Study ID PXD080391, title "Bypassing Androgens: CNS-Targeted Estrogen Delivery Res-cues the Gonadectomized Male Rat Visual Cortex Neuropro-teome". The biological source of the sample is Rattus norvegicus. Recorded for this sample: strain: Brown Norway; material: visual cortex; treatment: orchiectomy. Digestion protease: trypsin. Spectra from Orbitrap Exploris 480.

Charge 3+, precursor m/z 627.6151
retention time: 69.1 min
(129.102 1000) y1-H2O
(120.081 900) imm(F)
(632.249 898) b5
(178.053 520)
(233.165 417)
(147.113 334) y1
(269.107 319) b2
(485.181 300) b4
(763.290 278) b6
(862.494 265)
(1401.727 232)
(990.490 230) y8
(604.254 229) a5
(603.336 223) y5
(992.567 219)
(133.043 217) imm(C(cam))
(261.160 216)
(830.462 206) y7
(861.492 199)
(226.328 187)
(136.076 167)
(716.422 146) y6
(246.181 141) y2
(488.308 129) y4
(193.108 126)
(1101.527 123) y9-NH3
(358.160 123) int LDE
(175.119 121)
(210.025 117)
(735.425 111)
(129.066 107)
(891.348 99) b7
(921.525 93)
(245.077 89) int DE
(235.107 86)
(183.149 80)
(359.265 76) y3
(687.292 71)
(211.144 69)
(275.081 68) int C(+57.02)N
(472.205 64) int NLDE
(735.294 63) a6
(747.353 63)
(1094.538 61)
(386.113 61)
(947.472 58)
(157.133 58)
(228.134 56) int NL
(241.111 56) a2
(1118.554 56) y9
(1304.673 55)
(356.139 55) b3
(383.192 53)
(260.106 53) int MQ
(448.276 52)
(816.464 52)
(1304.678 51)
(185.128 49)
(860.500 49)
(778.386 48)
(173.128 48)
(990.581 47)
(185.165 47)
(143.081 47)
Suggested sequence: HMSEFMQC(+57.02)NLDELVK
Estimated probability: 0.99
Alternatives: none in contention
Modified residues: carbamidomethylation on C8
Chemical formula: C79H125N21O26S3
Calculated monoisotopic mass: 1879.8267 Da
Mass error: -1.7 ppm
Bond coverage: 13 of 14
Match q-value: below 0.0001
Protein: Proteasome subunit alpha type-1 (Psma1, P18420)
Location: 175-189
Species: Rattus norvegicus
Probably mixed in: QHASLTGTQALPPLFSLGYHQSR (4+), giving y1 175.119, y6 747.353, y8 947.472, y9 1094.538, y11 1304.673, y12 1401.727